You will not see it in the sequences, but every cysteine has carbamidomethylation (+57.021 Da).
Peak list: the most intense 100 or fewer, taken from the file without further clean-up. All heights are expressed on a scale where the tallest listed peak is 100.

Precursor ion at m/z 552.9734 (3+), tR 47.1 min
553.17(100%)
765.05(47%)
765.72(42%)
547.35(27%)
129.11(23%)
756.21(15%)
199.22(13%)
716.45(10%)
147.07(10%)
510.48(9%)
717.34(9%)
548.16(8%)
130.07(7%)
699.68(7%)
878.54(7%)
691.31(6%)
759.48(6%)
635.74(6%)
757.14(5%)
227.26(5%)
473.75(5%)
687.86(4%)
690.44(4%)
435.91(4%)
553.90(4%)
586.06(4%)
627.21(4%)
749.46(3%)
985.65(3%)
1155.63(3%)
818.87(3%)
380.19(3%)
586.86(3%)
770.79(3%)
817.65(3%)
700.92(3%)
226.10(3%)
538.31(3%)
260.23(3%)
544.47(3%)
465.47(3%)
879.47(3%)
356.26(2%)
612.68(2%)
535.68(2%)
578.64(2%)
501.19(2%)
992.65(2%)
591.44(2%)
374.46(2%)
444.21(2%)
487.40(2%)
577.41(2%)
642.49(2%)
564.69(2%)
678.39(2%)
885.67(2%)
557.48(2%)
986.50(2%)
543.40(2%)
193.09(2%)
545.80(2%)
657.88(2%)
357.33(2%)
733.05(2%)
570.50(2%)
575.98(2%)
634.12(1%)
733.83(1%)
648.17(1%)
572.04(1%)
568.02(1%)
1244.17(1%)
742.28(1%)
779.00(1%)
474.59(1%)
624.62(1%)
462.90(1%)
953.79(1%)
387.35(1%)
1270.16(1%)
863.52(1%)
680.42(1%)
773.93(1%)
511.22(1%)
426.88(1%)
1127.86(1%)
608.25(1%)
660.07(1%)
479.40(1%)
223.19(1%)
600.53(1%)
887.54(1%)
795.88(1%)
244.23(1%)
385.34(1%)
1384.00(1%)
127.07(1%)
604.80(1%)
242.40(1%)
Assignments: 129.11 is y1-H2O, 147.07 is y1, 226.10 is b2, 260.23 is y2, 356.26 is y3-H2O, 444.21 is b8^2, 487.40 is y4, 510.48 is y14^3, 544.47 is y5, 547.35 is p-H2O^3, 557.48 is b10^2, 586.06 is b11^2, 642.49 is b12^2, 687.86 is y12^2, 690.44 is b13-H2O^2, 699.68 is b13^2, 716.45 is y13^2, 756.21 is b14^2, 765.05 is y14^2, 885.67 is y8, 887.54 is b8
Peptide call: KPGMSRDDLIGINLK (very strong, 99%)
Modifications: none; Chemical formula: C71H125N21O22S; Error: -2.7 ppm; Intensity explained: 35%; Bond coverage: 10 of 14; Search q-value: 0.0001; Source protein: Malate dehydrogenase (mdh, A9W386); Location: 84-98; Organism: Methylorubrum extorquens; Neutral mass: 1655.898 Da; Order taken from the database: M4-D7

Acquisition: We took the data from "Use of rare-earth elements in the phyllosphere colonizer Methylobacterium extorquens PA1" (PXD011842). The sample originates from Methylorubrum extorquens PA1. Experimental condition: strain: PA1; material: bacterial cells. The proteins had been digested by trypsin. Instrument used: Orbitrap Fusion. Fragmentation used: HCD. Low-resolution MS/MS; allow 0.5 m/z on fragment masses.